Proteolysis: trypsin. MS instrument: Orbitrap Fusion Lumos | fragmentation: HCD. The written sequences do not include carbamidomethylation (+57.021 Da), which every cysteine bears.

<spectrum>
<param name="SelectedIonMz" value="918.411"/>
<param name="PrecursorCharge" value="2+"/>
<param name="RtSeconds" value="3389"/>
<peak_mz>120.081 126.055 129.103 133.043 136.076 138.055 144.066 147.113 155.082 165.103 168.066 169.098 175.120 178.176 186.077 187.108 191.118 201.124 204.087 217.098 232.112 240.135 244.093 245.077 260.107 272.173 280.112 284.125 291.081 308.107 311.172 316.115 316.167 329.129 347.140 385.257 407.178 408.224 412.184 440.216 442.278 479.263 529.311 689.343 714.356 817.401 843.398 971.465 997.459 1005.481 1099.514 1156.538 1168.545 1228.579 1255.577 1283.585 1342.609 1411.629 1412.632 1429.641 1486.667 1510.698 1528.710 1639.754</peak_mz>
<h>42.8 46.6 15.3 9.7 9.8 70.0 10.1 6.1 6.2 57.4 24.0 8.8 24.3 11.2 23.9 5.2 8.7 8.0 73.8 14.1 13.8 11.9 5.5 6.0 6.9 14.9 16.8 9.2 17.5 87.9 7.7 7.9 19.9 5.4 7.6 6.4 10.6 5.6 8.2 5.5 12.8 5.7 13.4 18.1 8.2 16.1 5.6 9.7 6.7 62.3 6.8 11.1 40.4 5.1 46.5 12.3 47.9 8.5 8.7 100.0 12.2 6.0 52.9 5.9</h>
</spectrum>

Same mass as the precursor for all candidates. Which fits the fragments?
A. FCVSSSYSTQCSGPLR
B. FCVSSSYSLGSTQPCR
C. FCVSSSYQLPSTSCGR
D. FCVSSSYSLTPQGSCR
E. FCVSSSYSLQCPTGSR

FCVSSSYSTQCSGPLR, listed as A.

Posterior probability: 99%
Assigned peaks: y1 +R = 175.120, y3 +PL = 385.257, y4 +G = 442.278, y5 +S = 529.311, y6 +C = 689.343, y7 +Q = 817.401, y9 +ST = 1005.481, y10 +Y = 1168.545, y11 +S = 1255.577, y12 +S = 1342.609, y13 +S = 1429.641, y14 +V = 1528.710, b2 +FC = 308.107, b3 +V = 407.178, y13-H2O = 1411.629, y14-H2O = 1510.698, a2 = 280.112, int. GP = 155.082, int. VS-H2O = 169.098, int. VS = 187.108, int. CV-CO = 232.112, int. CV = 260.107, int. CVS-H2O = 329.129, int. CVS = 347.140, immonium F = 120.081, immonium C(cam) = 133.043, immonium Y = 136.076, y13-H2O iso1 = 1412.632